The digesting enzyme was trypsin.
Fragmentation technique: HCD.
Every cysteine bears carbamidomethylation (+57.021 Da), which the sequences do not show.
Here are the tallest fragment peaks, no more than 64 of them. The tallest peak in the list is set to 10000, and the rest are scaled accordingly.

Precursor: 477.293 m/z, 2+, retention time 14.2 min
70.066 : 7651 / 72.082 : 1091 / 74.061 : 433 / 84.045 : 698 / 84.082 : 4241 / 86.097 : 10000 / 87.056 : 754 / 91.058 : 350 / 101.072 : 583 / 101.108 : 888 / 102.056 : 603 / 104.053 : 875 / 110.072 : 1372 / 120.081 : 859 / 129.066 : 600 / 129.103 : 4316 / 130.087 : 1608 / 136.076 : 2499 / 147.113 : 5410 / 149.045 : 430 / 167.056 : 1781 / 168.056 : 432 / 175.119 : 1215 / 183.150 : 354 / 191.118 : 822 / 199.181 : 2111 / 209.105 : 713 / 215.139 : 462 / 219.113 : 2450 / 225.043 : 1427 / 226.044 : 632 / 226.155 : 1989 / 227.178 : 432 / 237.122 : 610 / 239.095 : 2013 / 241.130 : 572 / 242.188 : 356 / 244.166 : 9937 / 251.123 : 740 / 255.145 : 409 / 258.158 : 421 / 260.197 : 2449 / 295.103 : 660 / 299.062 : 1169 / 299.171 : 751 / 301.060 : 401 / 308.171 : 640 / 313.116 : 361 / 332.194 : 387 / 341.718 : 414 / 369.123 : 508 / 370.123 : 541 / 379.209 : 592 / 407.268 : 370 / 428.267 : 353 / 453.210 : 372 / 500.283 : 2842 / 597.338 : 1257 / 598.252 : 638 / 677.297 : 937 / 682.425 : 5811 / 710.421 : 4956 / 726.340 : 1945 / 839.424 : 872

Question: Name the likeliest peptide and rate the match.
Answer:
1. TRIEPIPK - 0.98

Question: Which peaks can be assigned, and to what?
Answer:
y1 147.11
y2 244.17
b2 258.16
b4 500.28
b5 597.34
b5(2+) 299.17
b6 710.42
y1-18 129.10
y1-17 130.09
y2-18 226.16
b2-17 241.13
a1 74.06
a6 682.43
Imm-P 70.07
Imm-E-18 84.05
Imm-K-17 84.08
Imm-L/I 86.10
Imm-K 101.11
Imm-E 102.06

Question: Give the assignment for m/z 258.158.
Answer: Peak m/z 258.158 -> b2: the first 2 residues (TR), charge 1+.